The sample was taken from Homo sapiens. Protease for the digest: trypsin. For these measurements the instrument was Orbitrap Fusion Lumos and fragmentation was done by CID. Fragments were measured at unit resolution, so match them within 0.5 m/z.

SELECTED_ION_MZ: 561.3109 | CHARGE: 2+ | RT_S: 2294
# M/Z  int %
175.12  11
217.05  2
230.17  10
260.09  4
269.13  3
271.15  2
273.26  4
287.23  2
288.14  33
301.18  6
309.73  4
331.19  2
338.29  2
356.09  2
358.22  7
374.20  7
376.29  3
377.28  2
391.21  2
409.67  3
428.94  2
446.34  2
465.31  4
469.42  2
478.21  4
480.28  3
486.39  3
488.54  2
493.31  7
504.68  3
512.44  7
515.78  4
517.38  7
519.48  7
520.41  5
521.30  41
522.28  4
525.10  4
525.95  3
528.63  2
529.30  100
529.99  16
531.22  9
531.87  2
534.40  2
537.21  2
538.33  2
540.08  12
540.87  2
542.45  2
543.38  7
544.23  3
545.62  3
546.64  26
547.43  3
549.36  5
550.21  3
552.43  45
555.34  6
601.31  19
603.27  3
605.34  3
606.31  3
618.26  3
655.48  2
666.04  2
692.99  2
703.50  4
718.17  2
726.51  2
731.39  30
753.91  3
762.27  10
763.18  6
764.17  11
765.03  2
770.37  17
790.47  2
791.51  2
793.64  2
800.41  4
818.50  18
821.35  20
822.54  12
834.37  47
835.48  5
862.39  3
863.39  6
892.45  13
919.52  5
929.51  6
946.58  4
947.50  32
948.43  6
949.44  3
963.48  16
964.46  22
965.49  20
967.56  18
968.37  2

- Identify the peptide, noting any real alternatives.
  #1 (tmt)-AGYPLSER (confident, 99%)

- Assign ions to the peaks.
  y1 +R	175.12
y3 +SE	391.21
y5 +PL	601.31
y7 +GY	821.35
b1 +(tmt)-A	301.18
b2 +G	358.22
b3 +Y	521.30
b4 +P	618.26
b5 +L	731.39
b6 +S	818.50
b7 +E	947.50
b6-H2O	800.41
b7-H2O	929.51
a1	273.26
a3	493.31
a6	790.47
a7	919.52
prec-H2O++	552.43
b3 M+1	522.28
y7 M+1	822.54
b7 M+1	948.43

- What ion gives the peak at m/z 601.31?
  Peak m/z 601.31 -> y5: the last 5 residues (PLSER), charge 1+.

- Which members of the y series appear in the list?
  y1, y3, y5 and y7.

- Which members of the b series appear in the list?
  b1, b2, b3, b4, b5, b6 and b7.

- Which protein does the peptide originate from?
  Ankyrin repeat domain-containing protein 11 (ANKRD11, Q6UB99), residues 107 to 114.